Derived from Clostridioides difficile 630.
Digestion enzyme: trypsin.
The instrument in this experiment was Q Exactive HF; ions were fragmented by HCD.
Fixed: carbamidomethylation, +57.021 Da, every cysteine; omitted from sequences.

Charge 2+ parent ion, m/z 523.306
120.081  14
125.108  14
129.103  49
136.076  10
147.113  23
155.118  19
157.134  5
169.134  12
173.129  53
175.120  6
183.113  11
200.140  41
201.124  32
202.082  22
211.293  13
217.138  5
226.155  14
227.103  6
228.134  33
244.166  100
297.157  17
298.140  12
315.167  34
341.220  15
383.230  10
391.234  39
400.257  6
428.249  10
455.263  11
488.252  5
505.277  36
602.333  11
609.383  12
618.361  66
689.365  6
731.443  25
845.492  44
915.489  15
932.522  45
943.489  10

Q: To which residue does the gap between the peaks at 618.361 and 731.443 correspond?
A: For a gap of 113.082, the match is leucine or isoleucine (L/I), with residue mass 113.084.

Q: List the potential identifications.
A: {"LSNILNFPK": 0.99}

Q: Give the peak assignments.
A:
120.081 imm F
129.103 y1-H2O
147.113 y1
173.129 a2
183.113 b2-H2O
200.140 internal NI-CO
201.124 b2
202.082 internal SN
226.155 y2-H2O
228.134 internal NI
244.166 y2
297.157 b3-H2O
298.140 b3-NH3
315.167 b3
341.220 internal NIL
391.234 y3
400.257 a4
428.249 b4
455.263 internal NILN
488.252 y4-NH3
505.277 y4
618.361 y5
731.443 y6
845.492 y7
915.489 y8-NH3
932.522 y8

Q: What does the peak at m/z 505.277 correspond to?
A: The peak at m/z 505.277 is y4: the last 4 residues (NFPK), charge 1+.

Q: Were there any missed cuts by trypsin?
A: None.

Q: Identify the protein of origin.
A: Transcriptional regulator, HTH-type (CD630_21650, Q185V4), residues 54 to 62.

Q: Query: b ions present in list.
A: b2, b3 and b4.